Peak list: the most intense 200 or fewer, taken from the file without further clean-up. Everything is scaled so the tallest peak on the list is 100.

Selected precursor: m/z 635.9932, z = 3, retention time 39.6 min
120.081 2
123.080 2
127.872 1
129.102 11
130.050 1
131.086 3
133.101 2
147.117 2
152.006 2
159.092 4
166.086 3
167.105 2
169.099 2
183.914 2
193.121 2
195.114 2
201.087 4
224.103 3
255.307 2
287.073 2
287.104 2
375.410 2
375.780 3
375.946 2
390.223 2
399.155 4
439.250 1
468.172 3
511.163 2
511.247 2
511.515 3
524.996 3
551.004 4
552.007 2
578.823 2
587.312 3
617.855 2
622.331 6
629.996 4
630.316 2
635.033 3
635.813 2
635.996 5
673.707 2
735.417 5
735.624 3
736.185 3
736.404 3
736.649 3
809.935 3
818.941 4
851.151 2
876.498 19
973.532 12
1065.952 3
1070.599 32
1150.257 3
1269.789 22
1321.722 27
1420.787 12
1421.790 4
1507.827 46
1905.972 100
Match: (-17.03)-QSAESVSKGGEKLGRTAAF - probable
Backbone bonds with an ion: 8 of 18 | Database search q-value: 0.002 | Precursor neutral mass: 1904.958 Da | Residues whose order the peaks leave open: Q1-A3, K8-K12, G14-A18
Peak annotations: 120.081: imm(F), 166.086: y1+, 399.155: b4+, 468.172: b5-H2O+, 617.855: y12++, 622.331: y6+, 629.996: precursor-H2O+++, 630.316: precursor-NH3+++, 635.996: precursor+++, 735.417: y7+, 809.935: y16-H2O++, 818.941: y16++, 1321.722: y13+, 1420.787: y14+, 1421.790: y14+ isotope, 1507.827: y15+, 1905.972: precursor+

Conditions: Species sampled: Homo sapiens. Cell pellets lysed in IGEPAL buffer; serial immunoaffinity capture (BB7.2 then W6/32); acid elution, 5 kDa filter, C18 desalting, iRT spike; nanoLC-MS/MS on Q Exactive Plus, DDA, HCD. Experimental condition: strain: SU-DIPG38; material: cultured cells; health: diffuse intrinsic pontine glioma; medium: tumor stem medium; extract: HLA-A2 peptide pull-down (BB7.2); method: Q Exactive Plus, nanoLC-MS/MS DDA. No digest: the peptides were measured without adding a protease.